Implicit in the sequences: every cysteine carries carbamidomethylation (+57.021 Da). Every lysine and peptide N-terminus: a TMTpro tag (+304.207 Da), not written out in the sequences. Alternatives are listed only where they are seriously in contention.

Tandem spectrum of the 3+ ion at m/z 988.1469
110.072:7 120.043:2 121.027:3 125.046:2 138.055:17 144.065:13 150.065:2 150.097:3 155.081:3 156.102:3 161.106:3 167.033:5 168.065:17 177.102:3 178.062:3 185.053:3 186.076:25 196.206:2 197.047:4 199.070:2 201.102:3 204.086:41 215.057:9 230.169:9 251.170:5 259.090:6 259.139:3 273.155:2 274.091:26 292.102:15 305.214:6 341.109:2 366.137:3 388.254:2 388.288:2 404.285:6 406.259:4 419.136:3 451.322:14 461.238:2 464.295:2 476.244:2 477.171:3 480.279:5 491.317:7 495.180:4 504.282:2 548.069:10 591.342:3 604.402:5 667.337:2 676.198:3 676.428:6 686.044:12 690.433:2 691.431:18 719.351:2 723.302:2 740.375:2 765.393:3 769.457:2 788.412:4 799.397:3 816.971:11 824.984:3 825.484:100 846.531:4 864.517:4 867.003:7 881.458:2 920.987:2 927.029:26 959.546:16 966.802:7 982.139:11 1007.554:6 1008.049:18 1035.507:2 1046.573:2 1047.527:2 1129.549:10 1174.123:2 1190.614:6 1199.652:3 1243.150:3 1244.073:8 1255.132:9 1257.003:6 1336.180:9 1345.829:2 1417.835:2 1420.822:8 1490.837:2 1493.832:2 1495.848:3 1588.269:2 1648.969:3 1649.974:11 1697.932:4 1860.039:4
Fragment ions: 451.322 is y1 | 959.546 is y6 | 480.279 is y6²⁺ | 1046.573 is y7 | 404.285 is b1 | 491.317 is b2 | 604.402 is b3 | 691.431 is b4 | 1199.652 is b9 | 138.055 is oxonium HexNAc fragment | 144.065 is oxonium HexNAc fragment | 168.065 is oxonium HexNAc-2H2O | 186.076 is oxonium HexNAc-H2O | 204.086 is oxonium HexNAc | 274.091 is oxonium NeuAc-H2O | 292.102 is oxonium NeuAc | 366.137 is oxonium HexHexNAc | 825.484 is Y0²⁺ | 927.029 is Y1²⁺ | 1649.974 is Y0 | 155.081 is int PG | 305.214 is whole tag
Possible sequences: {"VSLSPGPEQK with O-linked sugar of composition HexNAc2Hex2NeuAc2 (+1312.455 Da); the site is not settled": 0.90}
Precursor neutral mass: 2961.419 Da

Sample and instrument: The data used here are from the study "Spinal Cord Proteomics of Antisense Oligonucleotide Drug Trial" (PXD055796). The biological source of the sample is Homo sapiens. Recorded for this sample: run type: fraction series; material: spinal cord tissue; extract: high-pH reversed-phase peptide fraction; fraction: 56. Digested with trypsin. MS/MS on Orbitrap Astral, fragmentation by HCD.